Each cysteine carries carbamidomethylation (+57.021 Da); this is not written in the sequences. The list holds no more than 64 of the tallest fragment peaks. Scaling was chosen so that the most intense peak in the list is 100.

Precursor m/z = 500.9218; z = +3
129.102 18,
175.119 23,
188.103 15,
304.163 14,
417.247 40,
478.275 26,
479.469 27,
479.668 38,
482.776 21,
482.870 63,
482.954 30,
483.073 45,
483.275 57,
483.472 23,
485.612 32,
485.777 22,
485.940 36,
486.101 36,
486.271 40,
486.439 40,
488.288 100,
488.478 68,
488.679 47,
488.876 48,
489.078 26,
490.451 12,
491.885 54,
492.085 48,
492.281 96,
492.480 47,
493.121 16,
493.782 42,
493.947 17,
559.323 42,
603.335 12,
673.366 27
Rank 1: NTK[GG]QQNNAALER (confidence 99%)
Mods: a diglycine remnant of ubiquitin on K3 | Calculated mass: 1499.7441 Da | Share of listed intensity explained: 19% | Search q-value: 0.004 | Neutral mass: 1499.744 Da
Fragment assignments: 175.119 -> y(1), 188.103 -> a(2), 304.163 -> y(2), 417.247 -> y(3), 488.288 -> y(4), 559.323 -> y(5), 673.366 -> y(6)

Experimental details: Taxonomy: Mus musculus. The sample: material: tibialis anterior muscle (pooled); extract: diGly (K-ε-GG) ubiquitin remnant peptide enrichment. For digestion, trypsin was used. These are HCD spectra acquired on Orbitrap Fusion Lumos.